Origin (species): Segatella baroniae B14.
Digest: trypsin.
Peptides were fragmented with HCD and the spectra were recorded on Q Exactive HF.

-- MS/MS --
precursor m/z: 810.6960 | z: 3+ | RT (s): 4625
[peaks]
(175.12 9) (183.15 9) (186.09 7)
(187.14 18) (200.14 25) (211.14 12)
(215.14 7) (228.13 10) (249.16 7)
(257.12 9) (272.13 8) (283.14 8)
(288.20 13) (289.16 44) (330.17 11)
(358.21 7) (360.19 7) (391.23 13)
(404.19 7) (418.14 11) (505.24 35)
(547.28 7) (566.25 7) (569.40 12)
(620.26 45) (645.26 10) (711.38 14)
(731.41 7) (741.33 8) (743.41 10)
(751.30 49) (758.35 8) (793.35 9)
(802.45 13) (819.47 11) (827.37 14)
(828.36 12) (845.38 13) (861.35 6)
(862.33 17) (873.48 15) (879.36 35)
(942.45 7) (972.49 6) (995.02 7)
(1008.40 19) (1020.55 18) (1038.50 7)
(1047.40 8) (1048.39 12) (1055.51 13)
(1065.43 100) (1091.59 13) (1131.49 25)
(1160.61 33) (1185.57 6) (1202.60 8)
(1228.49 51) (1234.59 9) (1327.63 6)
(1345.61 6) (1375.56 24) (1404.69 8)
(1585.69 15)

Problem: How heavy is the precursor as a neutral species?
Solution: By the relation M = (m/z − 1.00728) × 3, M is 2429.066 Da.

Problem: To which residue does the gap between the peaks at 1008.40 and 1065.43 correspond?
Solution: A gap of 57.03 fits glycine (G), residue mass 57.02.

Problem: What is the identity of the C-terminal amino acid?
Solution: Arginine, written R.

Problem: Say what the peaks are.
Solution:
175.12	y1
289.16	y2
404.19	y3
505.24	y4
620.26	y5
751.30	y6
879.36	y7
1008.40	y8
1065.43	y9
1228.49	y10
1375.56	y11
1585.69	y13
793.35	y13 2+
228.13	b2
645.26	b6
758.35	b7
845.38	b8
1055.51	b10
272.13	y2-NH3
861.35	y7-H2O
862.33	y7-NH3
1048.39	y9-NH3
741.33	b7-NH3
827.37	b8-H2O
828.36	b8-NH3
1038.50	b10-NH3
1185.57	b11-NH3
200.14	a2
183.15	PL-CO internal
211.14	PL internal
358.21	PLF internal
418.14	NGMD internal

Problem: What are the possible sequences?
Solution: NINGMDISPLFYGEQMDTDNR [0.99]

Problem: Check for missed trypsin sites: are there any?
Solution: Missed cleavages: none.

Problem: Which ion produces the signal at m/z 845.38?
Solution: mz=845.38; ion=b8; description=the first 8 residues (NINGMDIS), charge 1+

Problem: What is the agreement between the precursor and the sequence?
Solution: The calculated value is m/z 810.6949, and the resulting error is +1.4 ppm.